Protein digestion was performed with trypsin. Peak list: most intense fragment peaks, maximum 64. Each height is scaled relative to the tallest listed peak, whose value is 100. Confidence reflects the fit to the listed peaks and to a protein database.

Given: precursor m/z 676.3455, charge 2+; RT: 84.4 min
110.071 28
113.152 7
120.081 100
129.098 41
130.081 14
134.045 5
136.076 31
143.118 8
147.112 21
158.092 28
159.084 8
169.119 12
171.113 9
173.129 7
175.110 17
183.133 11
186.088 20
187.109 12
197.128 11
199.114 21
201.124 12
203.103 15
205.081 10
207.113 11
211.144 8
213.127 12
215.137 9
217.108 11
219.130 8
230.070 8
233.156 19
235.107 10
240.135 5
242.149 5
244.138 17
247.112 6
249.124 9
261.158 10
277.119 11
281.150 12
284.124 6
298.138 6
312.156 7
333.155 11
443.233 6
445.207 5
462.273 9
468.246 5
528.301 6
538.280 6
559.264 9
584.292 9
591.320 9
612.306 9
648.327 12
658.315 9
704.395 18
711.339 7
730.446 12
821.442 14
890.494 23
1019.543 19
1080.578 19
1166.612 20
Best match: NAFESVLEW(ox)LK
Probability: 75%
Observed mass: 1350.676 Da
Marked peaks: 147.112 y1, 462.273 y3, 591.320 y4, 704.395 y5, 890.494 y7, 1019.543 y8, 1166.612 y9, 186.088 b2, 333.155 b3, 158.092 a2, 445.207 internal LEW(ox), 120.081 imm. F